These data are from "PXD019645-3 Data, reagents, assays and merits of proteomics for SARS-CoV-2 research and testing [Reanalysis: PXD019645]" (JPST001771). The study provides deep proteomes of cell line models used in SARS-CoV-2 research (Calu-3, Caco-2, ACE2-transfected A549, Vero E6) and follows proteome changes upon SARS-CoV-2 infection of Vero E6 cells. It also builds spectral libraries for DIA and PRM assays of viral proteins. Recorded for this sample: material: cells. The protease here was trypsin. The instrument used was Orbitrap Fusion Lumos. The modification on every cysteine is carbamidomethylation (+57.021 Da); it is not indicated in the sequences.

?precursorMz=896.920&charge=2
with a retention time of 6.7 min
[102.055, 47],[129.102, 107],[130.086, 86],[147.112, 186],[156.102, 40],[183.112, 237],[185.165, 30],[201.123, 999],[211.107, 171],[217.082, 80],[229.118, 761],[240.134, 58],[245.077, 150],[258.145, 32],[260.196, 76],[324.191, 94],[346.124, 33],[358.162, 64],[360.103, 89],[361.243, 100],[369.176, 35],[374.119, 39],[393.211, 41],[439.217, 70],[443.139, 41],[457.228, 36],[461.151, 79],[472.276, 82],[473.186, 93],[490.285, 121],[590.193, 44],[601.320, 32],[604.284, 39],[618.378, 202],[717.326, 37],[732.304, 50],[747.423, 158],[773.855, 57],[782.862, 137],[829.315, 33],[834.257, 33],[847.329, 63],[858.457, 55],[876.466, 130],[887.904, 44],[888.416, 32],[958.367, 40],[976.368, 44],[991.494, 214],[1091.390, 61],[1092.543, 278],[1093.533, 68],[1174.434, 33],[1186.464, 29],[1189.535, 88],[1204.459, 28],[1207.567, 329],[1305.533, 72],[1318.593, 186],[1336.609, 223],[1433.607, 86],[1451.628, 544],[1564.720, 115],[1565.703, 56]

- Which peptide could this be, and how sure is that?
  EVLDEDTDEEKETLK
Estimated probability: 99%
Lower-ranked matches: none found

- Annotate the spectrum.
  102.06 is a1; 129.10 is y1-H2O; 130.09 is y1-NH3; 147.11 is y1; 201.12 is a2; 211.11 is b2-H2O; 217.08 is internal DT; 229.12 is b2; 240.13 is internal EK-H2O; 245.08 is internal DE; 258.15 is internal EK; 260.20 is y2; 324.19 is b3-H2O; 346.12 is internal EDT; 358.16 is internal LDE; 360.10 is internal DED; 361.24 is y3; 374.12 is internal DEE; 439.22 is b4-H2O; 457.23 is b4; 461.15 is internal DEDT; 472.28 is y4-H2O; 473.19 is internal LDED; 490.29 is y4; 604.28 is y10++; 618.38 is y5; 747.42 is y6; 773.86 is y13-H2O++; 782.86 is y13++; 858.46 is y7-H2O; 876.47 is y7; 991.49 is y8; 1092.54 is y9; 1207.57 is y10; 1318.59 is y11-H2O; 1336.61 is y11; 1451.63 is y12; 1564.72 is y13

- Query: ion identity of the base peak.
  mz=201.123; ion=a2; description=the first 2 residues (EV), charge 1+, minus CO

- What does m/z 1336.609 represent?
  m/z 1336.609: y11, the last 11 residues (EDTDEEKETLK), charge 1+.

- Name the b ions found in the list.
  b2 and b4.